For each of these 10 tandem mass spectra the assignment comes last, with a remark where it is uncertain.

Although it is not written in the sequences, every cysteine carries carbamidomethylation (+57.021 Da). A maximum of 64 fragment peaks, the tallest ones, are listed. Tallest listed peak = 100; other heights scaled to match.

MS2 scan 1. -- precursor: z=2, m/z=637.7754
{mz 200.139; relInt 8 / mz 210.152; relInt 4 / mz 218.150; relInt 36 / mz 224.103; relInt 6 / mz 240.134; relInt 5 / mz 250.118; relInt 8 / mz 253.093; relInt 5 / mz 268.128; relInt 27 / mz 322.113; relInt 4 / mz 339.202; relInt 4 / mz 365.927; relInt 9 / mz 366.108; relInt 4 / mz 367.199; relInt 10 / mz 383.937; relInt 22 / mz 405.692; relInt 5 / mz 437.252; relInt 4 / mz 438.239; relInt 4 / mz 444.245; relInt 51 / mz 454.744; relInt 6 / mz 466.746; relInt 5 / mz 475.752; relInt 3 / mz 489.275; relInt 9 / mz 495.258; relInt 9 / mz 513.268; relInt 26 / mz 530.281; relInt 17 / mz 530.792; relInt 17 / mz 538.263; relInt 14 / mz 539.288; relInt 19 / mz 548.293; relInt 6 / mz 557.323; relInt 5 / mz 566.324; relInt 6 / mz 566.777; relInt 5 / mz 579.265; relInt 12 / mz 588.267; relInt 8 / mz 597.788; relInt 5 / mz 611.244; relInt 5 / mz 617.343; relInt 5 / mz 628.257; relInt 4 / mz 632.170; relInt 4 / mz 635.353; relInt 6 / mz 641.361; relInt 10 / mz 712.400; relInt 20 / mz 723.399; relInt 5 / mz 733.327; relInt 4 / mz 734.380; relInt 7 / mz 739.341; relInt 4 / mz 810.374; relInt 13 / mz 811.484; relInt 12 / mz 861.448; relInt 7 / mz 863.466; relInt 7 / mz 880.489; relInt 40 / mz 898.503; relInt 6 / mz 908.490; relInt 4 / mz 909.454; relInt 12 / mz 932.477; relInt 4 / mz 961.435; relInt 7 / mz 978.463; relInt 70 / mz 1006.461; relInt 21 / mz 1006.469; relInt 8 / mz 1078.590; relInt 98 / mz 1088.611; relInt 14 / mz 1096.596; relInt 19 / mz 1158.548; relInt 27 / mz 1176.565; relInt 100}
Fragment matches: [(218.150, "y2 +AK"), (444.245, "y4 +PE"), (611.244, "y5 +S(+79.97)"), (739.341, "y6 +K"), (810.374, "y7 +A"), (405.692, "y7++"), (909.454, "y8 +V"), (366.108, "b3 +TPS(+79.97)"), (200.139, "y2-H2O"), (513.268, "y5-H3PO4"), (641.361, "y6-H3PO4"), (712.400, "y7-H3PO4"), (978.463, "y9-H3PO4"), (538.263, "y10-H3PO4++"), (268.128, "b3-H3PO4"), (367.199, "b4-H3PO4"), (438.239, "b5-H3PO4"), (566.324, "b6-H3PO4"), (733.327, "b7-H3PO4")]
Top candidate: TPS(+79.97)VAKS(+79.97)PEAK
Chance of being right: 75%
Other candidates: T(+79.97)PSVAKS(+79.97)PEAK (prob. 25%)
Organism: Homo sapiens

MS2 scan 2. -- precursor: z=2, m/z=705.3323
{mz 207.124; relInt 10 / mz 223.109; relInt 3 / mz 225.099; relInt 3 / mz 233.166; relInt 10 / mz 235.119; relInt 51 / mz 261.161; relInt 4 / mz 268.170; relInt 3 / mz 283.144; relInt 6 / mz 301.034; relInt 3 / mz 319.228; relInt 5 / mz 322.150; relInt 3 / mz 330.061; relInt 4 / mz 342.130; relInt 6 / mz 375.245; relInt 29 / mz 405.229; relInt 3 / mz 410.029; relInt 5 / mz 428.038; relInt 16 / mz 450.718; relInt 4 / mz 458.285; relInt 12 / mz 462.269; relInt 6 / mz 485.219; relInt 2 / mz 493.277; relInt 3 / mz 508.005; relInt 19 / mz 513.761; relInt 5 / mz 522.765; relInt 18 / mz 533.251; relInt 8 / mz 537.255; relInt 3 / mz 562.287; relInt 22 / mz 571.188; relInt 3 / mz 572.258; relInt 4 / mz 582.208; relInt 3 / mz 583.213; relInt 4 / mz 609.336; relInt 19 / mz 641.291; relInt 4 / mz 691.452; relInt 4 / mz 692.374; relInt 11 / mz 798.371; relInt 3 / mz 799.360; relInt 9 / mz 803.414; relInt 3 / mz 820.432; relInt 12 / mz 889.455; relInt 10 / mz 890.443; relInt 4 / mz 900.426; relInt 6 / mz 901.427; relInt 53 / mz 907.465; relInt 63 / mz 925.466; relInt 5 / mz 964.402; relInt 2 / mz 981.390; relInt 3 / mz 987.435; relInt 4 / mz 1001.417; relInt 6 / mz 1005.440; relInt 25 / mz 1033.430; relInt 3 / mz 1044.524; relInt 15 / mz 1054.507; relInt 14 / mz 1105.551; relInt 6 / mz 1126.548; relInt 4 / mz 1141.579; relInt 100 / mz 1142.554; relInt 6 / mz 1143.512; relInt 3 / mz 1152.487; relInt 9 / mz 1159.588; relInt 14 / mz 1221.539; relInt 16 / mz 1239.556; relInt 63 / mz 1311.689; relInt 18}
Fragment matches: [(462.269, "y4"), (609.336, "y5 +F"), (1005.440, "y8 +SQT(+79.97)"), (1239.556, "y10 +PH"), (268.170, "b3 +GIP"), (405.229, "b4 +H"), (692.374, "y6-H3PO4"), (820.432, "y7-H3PO4"), (907.465, "y8-H3PO4"), (987.435, "y8-H2O"), (1044.524, "y9-H3PO4"), (522.765, "y9-H3PO4++"), (1141.579, "y10-H3PO4"), (1221.539, "y10-H2O"), (207.124, "int. PH-CO"), (225.099, "int. HS"), (235.119, "int. PH"), (322.150, "int. PHS")]
Top candidate: GIPHSQT(+79.97)FSSIR
Chance of being right: 90%
Other candidates: GIPHS(+79.97)QTFSSIR (prob. 10%)
PTMs: phosphorylation on T7 | Mass error: +0.0 ppm | Share of listed intensity explained: 53% | Organism: Homo sapiens | Order not fixed by the main ion series: G1-I2, S5-T7, S9-R12

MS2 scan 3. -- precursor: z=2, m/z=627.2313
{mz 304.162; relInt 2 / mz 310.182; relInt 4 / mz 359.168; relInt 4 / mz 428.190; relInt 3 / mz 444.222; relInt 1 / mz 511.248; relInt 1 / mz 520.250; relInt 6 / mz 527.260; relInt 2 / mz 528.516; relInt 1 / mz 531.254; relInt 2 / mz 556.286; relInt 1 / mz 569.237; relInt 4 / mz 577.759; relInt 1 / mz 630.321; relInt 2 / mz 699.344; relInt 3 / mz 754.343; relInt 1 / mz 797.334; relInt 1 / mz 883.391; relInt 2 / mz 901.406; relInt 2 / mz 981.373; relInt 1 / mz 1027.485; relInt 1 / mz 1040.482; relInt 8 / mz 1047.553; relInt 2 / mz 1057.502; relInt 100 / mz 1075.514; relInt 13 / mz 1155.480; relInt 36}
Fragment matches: [(304.162, "y2 +ER"), (359.168, "b3 +RSD"), (444.222, "y4-H3PO4"), (531.254, "y5-H3PO4"), (630.321, "y6-H3PO4"), (797.334, "y7-H3PO4"), (428.190, "b4-H3PO4"), (527.260, "b5-H3PO4"), (981.373, "b9-H3PO4")]
Top candidate: RSDS(+79.97)VSAS(+79.97)ER
Chance of being right: 60%
Other candidates: RSDS(+79.97)VS(+79.97)ASER (prob. 25%)
Organism: Homo sapiens

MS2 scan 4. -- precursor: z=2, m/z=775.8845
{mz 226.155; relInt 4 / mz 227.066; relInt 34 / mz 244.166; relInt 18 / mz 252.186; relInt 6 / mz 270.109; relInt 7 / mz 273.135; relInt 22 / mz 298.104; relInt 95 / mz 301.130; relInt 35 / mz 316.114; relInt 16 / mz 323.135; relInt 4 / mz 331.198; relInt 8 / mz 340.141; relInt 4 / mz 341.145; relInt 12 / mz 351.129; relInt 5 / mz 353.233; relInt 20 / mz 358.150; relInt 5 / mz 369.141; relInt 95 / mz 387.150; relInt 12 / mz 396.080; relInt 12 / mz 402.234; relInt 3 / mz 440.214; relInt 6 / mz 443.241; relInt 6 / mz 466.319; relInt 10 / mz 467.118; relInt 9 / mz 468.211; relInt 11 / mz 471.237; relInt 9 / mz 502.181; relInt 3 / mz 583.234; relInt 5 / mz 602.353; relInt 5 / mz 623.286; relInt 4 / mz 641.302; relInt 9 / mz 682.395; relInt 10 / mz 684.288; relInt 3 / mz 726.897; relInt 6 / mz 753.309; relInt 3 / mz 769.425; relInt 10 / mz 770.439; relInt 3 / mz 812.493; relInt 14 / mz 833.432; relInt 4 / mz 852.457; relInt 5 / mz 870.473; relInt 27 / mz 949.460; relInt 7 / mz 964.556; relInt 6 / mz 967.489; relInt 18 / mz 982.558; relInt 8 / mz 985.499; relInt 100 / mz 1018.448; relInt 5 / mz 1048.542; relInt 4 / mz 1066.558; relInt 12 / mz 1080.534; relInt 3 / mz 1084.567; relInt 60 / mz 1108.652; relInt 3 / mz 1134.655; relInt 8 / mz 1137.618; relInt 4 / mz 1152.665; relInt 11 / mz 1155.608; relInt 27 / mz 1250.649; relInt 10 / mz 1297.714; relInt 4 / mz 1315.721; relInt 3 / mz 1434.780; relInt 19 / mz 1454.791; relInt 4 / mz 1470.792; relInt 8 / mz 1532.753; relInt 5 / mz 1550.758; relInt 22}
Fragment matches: [(244.166, "y2 +PK"), (331.198, "y3 +S"), (402.234, "y4 +A"), (602.353, "y6 +SL"), (812.493, "y8 +PI"), (1080.534, "y10 +TS(+79.97)"), (1250.649, "y12 +GI"), (301.130, "b2 +HY"), (358.150, "b3 +G"), (471.237, "b4 +I"), (226.155, "y2-H2O"), (982.558, "y10-H3PO4"), (1152.665, "y12-H3PO4"), (1315.721, "y13-H3PO4"), (340.141, "b3-H2O"), (641.302, "b6-H3PO4"), (1018.448, "b9-H2O"), (273.135, "a2"), (443.241, "a4"), (726.897, "prec-H3PO4++"), (1550.758, "prec")]
Top candidate: HYGITS(+79.97)PISLASPK
Chance of being right: 55%
Other candidates: HYGIT(+79.97)SPISLASPK (prob. 45%)
Organism: Homo sapiens

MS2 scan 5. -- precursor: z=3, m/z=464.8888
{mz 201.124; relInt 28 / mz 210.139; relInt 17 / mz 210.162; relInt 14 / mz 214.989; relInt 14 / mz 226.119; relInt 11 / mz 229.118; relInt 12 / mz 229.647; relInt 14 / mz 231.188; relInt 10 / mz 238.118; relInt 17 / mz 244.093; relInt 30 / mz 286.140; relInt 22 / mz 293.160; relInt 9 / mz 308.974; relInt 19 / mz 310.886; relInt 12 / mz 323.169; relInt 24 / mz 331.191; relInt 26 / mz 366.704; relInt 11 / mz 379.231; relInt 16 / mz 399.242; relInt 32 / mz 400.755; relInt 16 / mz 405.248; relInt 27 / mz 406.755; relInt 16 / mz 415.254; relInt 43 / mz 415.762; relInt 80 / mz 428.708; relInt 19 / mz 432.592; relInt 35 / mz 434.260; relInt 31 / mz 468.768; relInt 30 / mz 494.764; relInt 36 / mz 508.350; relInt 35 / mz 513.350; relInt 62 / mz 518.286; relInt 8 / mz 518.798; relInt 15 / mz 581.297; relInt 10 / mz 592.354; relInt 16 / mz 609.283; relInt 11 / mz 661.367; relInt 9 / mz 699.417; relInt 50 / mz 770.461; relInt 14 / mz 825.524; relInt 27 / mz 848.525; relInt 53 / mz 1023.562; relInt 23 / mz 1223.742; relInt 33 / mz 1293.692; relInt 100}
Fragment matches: [(513.350, "y4"), (699.417, "y6 +GE"), (770.461, "y7 +A"), (434.260, "y8++ +P"), (468.768, "y9-H3PO4++"), (1023.562, "y10-H3PO4")]
Top candidate: EAASS(+79.97)PAGEPLRK
Chance of being right: 95%
PTMs: phosphorylation on S5 | Mass error: -0.0 ppm | Share of listed intensity explained: 18% | Organism: Homo sapiens | Order not fixed by the main ion series: E1-S5, G8-E9, P10-K13

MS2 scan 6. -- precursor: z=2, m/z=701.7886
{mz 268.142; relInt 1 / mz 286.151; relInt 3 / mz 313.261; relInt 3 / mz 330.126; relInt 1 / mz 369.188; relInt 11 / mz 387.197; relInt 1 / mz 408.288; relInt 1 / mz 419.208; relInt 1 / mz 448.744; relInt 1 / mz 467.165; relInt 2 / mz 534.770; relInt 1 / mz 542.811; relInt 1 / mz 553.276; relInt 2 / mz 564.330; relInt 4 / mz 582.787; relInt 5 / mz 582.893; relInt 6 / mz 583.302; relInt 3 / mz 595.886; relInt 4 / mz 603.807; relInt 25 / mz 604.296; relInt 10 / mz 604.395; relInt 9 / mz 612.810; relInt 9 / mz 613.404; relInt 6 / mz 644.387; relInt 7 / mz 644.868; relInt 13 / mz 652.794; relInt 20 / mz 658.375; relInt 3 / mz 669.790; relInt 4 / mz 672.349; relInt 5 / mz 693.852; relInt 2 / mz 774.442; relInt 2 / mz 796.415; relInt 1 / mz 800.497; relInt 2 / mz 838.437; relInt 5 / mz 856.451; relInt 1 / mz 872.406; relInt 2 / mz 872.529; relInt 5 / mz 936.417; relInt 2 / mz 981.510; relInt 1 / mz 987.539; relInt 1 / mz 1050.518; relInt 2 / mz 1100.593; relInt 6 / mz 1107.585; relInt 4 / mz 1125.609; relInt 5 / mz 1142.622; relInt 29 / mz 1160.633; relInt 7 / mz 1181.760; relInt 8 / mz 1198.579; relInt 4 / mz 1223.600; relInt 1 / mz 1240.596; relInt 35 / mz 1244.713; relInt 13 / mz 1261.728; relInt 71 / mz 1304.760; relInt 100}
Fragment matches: [(419.208, "y3 +PM(+15.99)R"), (672.349, "y5 +PR"), (936.417, "y7 +PS(+79.97)"), (286.151, "b2 +RE"), (467.165, "b3 +T(+79.97)"), (838.437, "y7-H3PO4"), (268.142, "b2-H2O"), (369.188, "b3-H3PO4"), (652.794, "prec-H3PO4++"), (669.790, "prec-CH4SO++")]
Top candidate: RET(+79.97)PS(+79.97)PRPM(+15.99)R
Chance of being right: 90%
PTMs: phosphorylation on T3, phosphorylation on S5 and oxidation on M9 | Mass error: +0.1 ppm | Share of listed intensity explained: 11% | Organism: Homo sapiens | Order not fixed by the main ion series: R1-E2, P4-S5, P6-R7, P8-R10

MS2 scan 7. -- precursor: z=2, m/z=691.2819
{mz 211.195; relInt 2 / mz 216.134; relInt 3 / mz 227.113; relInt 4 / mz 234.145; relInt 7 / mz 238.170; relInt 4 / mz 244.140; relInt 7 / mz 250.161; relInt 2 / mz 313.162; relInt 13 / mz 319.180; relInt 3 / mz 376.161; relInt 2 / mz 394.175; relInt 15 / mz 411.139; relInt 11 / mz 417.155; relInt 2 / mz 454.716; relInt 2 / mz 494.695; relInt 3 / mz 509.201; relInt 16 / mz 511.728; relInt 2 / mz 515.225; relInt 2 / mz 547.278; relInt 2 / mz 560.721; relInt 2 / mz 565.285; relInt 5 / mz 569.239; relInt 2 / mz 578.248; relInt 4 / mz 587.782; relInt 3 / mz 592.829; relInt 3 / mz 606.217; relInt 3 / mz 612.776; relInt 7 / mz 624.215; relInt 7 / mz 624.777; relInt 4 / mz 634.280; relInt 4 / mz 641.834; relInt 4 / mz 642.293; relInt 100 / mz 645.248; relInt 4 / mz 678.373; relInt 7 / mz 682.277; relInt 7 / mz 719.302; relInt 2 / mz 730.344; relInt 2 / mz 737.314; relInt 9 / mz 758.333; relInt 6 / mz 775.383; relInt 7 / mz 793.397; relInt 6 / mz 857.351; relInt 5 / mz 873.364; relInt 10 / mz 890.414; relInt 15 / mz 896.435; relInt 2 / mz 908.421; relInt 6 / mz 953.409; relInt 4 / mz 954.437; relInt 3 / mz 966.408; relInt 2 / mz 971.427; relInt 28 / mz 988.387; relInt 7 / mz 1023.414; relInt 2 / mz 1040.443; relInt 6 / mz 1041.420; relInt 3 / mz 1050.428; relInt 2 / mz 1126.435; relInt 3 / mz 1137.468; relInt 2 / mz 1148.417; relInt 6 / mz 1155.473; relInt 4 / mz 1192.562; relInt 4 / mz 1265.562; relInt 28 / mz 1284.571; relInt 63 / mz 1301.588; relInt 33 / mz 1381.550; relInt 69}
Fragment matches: [(234.145, "y2 +SK"), (394.175, "y3 +C"), (509.201, "y4 +D"), (737.314, "y6 +LD"), (971.427, "y8 +PH"), (244.140, "b2 +SR"), (411.139, "b3 +S(+79.97)"), (645.248, "b5 +PH"), (758.333, "b6 +L"), (873.364, "b7 +D"), (988.387, "b8 +D"), (494.695, "b8++"), (1148.417, "b9 +C"), (216.134, "y2-H2O"), (376.161, "y3-H2O"), (606.217, "y5-H2O"), (719.302, "y6-H2O"), (857.351, "y7-NH3"), (953.409, "y8-H2O"), (1040.443, "y9-H3PO4"), (227.113, "b2-NH3"), (313.162, "b3-H3PO4"), (547.278, "b5-H3PO4"), (775.383, "b7-H3PO4"), (890.414, "b8-H3PO4"), (1050.428, "b9-H3PO4"), (1137.468, "b10-H3PO4"), (569.239, "b10-H3PO4++"), (642.293, "prec-H3PO4++"), (682.277, "prec-H2O++"), (1381.550, "prec")]
Top candidate: SRS(+79.97)PHLDDCSK
Chance of being right: 99%
PTMs: phosphorylation on S3 | Mass error: -0.1 ppm | Share of listed intensity explained: 62% | Organism: Homo sapiens | Order not fixed by the main ion series: S1-R2, P4-H5, S10-K11

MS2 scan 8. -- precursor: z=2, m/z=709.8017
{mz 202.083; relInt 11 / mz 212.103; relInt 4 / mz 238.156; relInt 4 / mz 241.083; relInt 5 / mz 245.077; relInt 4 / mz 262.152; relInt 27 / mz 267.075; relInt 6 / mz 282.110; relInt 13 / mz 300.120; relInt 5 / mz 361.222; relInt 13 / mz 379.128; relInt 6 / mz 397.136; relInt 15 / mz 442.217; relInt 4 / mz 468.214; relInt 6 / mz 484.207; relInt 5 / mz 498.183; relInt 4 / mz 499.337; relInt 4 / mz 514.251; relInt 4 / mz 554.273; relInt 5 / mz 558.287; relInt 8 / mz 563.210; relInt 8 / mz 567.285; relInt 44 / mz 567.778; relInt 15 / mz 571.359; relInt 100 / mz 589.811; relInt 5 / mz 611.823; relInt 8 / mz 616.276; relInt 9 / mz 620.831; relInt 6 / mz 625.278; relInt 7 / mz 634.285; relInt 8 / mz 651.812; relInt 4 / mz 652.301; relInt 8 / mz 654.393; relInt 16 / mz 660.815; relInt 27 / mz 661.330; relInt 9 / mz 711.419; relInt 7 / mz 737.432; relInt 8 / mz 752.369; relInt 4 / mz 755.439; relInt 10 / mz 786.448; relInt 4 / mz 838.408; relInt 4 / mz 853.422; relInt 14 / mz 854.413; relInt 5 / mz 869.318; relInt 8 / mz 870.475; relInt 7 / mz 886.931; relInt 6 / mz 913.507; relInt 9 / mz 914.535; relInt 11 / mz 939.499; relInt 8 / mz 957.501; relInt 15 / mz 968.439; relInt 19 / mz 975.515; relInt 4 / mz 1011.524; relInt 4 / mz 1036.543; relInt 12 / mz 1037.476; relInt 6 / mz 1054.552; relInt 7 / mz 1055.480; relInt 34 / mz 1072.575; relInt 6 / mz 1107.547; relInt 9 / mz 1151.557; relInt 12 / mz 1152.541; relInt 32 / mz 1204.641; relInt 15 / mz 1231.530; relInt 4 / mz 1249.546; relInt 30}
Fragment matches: [(262.152, "y2 +SR"), (361.222, "y3 +V"), (571.359, "y5 +PL"), (752.369, "y6 +T(+79.97)"), (853.422, "y7 +T"), (968.439, "y8 +D"), (1055.480, "y9 +S"), (1152.541, "y10 +P"), (267.075, "b2 +VS(+79.97)"), (654.393, "y6-H3PO4"), (755.439, "y7-H3PO4"), (870.475, "y8-H3PO4"), (957.501, "y9-H3PO4"), (1037.476, "y9-H2O"), (1054.552, "y10-H3PO4"), (468.214, "b5-H3PO4"), (660.815, "prec-H3PO4++"), (282.110, "int. PSD-H2O"), (300.120, "int. PSD")]
Top candidate: VS(+79.97)PSDTT(+79.97)PLVSR
Chance of being right: 98%
PTMs: phosphorylation on S2 and phosphorylation on T7 | Mass error: -0.2 ppm | Share of listed intensity explained: 49% | Organism: Homo sapiens | Order not fixed by the main ion series: V1-S2, P8-L9, S11-R12

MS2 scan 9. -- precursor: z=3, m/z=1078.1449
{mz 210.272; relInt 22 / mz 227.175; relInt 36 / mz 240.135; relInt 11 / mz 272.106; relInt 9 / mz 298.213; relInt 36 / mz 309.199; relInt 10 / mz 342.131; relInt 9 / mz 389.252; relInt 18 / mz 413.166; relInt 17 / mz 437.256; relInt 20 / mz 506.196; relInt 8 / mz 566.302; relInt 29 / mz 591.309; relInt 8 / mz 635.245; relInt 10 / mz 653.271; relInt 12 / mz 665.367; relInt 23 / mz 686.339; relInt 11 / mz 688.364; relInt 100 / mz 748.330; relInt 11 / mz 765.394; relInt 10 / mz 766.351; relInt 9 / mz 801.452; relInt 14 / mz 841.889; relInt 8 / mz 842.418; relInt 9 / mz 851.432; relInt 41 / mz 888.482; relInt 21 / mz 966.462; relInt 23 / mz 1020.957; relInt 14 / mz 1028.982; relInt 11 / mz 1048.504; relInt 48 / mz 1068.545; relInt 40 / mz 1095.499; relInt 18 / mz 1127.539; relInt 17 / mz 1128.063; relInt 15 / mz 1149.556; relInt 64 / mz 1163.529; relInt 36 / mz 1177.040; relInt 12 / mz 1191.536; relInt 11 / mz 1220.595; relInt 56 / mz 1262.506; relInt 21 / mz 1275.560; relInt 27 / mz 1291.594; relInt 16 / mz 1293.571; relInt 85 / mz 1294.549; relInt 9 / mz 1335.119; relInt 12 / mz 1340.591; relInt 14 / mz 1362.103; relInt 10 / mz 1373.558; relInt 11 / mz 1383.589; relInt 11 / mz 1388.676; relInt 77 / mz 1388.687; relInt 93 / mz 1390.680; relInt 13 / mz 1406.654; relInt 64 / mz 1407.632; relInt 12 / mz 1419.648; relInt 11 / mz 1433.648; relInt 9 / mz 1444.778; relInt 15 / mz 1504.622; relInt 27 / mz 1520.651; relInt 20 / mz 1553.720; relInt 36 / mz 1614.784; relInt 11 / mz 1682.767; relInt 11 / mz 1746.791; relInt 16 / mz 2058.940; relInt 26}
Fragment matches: [(389.252, "y3 +LTR"), (591.309, "y5 +SD"), (688.364, "y6 +P"), (801.452, "y7 +L"), (888.482, "y8 +S"), (1048.504, "y9 +C"), (1149.556, "y10 +T"), (1220.595, "y11 +A"), (1388.687, "y13 +PA"), (1614.784, "y15 +PE"), (227.175, "b2 +LL"), (298.213, "b3 +A"), (686.339, "y13-NH3++"), (1127.539, "y21-H3PO4++"), (1433.648, "b14-H2O"), (240.135, "int. PAA")]
Top candidate: LLAASGSNS(+79.97)PTRSES(+79.97)PEPAATCSLPSDLTR
Chance of being right: 30%
Other candidates: LLAASGSNS(+79.97)PTRS(+79.97)ESPEPAATCSLPSDLTR (prob. 15%); LLAAS(+79.97)GSNSPTRSES(+79.97)PEPAATCSLPSDLTR (prob. 10%); LLAASGSNS(+79.97)PT(+79.97)RSESPEPAATCSLPSDLTR (prob. 10%)

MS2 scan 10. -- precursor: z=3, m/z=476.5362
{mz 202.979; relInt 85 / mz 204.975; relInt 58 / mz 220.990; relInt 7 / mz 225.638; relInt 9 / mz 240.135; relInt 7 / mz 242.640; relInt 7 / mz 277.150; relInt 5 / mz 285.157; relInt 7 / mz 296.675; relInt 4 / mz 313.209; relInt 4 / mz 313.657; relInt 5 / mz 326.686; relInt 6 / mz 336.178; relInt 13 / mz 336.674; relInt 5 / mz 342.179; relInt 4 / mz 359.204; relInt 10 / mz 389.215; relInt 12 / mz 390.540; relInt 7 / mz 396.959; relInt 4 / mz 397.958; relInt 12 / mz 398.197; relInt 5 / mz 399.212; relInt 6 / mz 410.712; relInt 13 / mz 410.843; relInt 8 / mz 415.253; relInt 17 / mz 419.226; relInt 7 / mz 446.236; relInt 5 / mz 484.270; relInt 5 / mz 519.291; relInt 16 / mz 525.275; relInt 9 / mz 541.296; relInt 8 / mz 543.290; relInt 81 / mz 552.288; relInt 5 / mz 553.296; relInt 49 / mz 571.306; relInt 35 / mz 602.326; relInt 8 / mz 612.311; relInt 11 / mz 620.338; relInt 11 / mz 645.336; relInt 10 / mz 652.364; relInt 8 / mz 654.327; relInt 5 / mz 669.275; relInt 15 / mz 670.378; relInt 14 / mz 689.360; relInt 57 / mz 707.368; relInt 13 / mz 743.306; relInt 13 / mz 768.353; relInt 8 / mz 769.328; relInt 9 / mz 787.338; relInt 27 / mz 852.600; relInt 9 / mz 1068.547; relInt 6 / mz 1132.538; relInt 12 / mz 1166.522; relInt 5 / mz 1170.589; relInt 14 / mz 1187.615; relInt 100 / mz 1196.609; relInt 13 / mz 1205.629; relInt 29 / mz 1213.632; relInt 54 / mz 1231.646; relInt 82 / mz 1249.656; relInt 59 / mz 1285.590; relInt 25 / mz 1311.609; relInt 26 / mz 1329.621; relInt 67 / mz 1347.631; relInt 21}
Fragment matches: [(359.204, "y3 +PSR"), (446.236, "y4 +S"), (543.290, "y5 +P"), (313.209, "b2 +RR"), (225.638, "b3++ +H"), (342.179, "y3-NH3"), (525.275, "y5-H2O"), (612.311, "y6-H3PO4"), (519.291, "b4-H3PO4"), (620.338, "b5-H3PO4"), (787.338, "b6-H3PO4")]
Top candidate: RRHS(+79.97)TS(+79.97)PSPSR
Chance of being right: 60%
Other candidates: RRHST(+79.97)S(+79.97)PSPSR (prob. 30%)
Organism: Homo sapiens

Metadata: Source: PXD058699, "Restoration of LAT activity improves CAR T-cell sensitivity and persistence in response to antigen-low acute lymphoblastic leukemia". The material is from Homo sapiens. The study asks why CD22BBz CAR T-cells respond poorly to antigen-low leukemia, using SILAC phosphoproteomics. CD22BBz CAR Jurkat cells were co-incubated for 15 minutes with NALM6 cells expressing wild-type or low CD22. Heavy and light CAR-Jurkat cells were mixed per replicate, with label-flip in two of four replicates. The digest was prepared with trypsin. Measurements were performed with Q Exactive HF-X as the instrument. Charge deconvolution was applied to those fragments whose charge was readable.